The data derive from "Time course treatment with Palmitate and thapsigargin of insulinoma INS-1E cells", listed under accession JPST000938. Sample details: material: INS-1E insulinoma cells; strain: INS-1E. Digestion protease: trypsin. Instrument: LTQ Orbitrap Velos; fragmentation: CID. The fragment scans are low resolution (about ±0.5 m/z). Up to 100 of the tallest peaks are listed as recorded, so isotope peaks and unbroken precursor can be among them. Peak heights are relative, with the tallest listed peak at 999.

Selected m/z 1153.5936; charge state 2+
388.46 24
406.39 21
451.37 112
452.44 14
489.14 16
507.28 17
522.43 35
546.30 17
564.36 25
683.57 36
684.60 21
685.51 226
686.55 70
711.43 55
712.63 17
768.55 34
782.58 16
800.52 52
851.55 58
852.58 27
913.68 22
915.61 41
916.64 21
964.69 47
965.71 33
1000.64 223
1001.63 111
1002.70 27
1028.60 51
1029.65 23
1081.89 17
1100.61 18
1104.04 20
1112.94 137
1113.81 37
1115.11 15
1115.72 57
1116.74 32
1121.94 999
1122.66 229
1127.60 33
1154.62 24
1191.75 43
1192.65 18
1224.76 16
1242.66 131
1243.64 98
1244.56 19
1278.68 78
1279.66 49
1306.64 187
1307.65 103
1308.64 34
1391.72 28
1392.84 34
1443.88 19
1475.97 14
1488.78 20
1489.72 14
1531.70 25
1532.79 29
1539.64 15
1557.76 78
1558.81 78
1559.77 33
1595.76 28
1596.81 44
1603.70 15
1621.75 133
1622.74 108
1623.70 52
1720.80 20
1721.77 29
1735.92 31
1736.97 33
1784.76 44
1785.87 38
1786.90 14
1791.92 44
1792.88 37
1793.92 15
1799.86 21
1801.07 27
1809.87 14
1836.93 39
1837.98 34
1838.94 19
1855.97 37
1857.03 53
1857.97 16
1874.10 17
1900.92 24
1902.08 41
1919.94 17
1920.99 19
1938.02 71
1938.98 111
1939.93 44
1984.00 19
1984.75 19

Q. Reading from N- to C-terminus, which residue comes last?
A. It is lysine (K).

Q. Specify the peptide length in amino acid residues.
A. The peptide has 15 residues.

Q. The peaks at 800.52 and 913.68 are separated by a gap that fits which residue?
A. Gap 113.16: leucine or isoleucine (L/I), residue mass 113.08.

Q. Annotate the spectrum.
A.
m/z 451.37: y1
m/z 522.43: y2
m/z 685.51: y3
m/z 800.52: y4
m/z 913.68: y5
m/z 1000.64: y6
m/z 1115.72: y7
m/z 1391.72: y9
m/z 1595.76: y11
m/z 1799.86: y13
m/z 1900.92: y14
m/z 406.39: b1
m/z 564.36: b3
m/z 711.43: b4
m/z 768.55: b5
m/z 915.61: b6
m/z 1028.60: b7
m/z 1191.75: b8
m/z 1306.64: b9
m/z 1621.75: b12
m/z 1784.76: b13
m/z 1855.97: b14
m/z 1488.78: b11-H2O
m/z 683.57: a4
m/z 452.44: y1 isotope
m/z 686.55: y3 isotope
m/z 712.63: b4 isotope
m/z 916.64: b6 isotope
m/z 1001.63: y6 isotope
m/z 1029.65: b7 isotope
m/z 1116.74: y7 isotope
m/z 1192.65: b8 isotope
m/z 1307.65: b9 isotope
m/z 1489.72: b11-H2O isotope
m/z 1622.74: b12 isotope
m/z 1785.87: b13 isotope

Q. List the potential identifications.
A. [iTRAQ8plex]-TTGFGM[Oxidation]IYDSLDYAK[iTRAQ8plex], 99%